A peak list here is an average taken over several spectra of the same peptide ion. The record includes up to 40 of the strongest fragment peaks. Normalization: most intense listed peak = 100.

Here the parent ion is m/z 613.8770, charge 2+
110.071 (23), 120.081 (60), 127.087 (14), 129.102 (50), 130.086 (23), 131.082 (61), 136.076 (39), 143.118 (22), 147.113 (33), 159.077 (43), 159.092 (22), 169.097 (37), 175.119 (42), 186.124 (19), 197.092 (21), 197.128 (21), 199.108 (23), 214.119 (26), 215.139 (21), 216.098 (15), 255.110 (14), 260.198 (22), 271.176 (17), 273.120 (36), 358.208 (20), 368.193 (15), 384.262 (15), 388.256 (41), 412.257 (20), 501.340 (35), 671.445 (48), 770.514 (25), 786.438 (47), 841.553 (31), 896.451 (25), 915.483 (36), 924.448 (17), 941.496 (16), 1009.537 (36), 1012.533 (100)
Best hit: SAGGLAVGILGALK
Assignment confidence: 0.99
Theoretical neutral mass: 1225.7394 Da; Backbone bonds with an ion: 10 of 13; From protein: Trehalose-6-phosphate synthase (otsA, P31677); Residues: 20-33; Residues whose order the peaks leave open: S1-A2, G8-I9, G11-A12
Matched peaks: y(1) = 147.113 | y(2) = 260.198 | y(4) = 388.256 | y(5) = 501.340 | y(7) = 671.445 | y(8) = 770.514 | y(9) = 841.553 | b(2) = 159.077 | b(3) = 216.098 | b(4) = 273.120 | y(1)-H2O = 129.102 | y(1)-NH3 = 130.086 | b(4)-H2O = 255.110 | b(5)-H2O = 368.193 | a(2) = 131.082

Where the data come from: In terms of species, the sample is from Escherichia coli. Ions fragmented via HCD.